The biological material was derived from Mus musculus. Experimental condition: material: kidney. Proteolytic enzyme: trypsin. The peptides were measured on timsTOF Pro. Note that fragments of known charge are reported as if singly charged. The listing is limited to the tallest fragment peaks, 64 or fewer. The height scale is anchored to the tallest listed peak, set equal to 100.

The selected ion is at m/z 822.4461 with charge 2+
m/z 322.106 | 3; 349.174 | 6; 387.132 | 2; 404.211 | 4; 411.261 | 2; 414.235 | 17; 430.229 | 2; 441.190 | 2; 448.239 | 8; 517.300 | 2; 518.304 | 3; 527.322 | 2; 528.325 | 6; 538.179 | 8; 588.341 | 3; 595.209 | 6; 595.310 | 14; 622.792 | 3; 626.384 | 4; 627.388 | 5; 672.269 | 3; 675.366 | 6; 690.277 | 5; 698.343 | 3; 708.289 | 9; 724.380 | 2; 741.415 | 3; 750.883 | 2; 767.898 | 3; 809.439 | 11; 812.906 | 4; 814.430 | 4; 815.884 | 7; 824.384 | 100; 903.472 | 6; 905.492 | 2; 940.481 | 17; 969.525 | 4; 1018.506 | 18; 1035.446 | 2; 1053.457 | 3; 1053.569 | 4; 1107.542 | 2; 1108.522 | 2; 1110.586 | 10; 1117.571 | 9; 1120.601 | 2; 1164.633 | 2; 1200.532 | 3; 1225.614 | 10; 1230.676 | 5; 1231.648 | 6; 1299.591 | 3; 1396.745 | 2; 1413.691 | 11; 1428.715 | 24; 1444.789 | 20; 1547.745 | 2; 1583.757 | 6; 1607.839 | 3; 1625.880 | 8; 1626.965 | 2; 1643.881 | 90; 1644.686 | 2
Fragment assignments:
404.211	y3
414.235	b3
517.300	y4
527.322	b4
588.341	y5
626.384	b5
675.366	y6
724.380	b6-NH3
741.415	b6
903.472	y8
969.525	b8
1018.506	y9
1110.586	b10-NH3
1117.571	y10
1230.676	y11
1444.789	y12
1643.881	p
Suggested sequence: AQK(hib)LVDDLSALQEK
Confidence: 90%
Alternative assignments: nothing close
Chemical formula: C71H122N18O26
Calculated monoisotopic mass: 1642.8778 Da
Precursor error: -0.1 ppm
Share of listed intensity explained: 38%
Cleavages seen: 9 of 13
Protein match: Nuclear mitotic apparatus protein 1 (Numa1, E9Q7G0)
Taxon: Mus musculus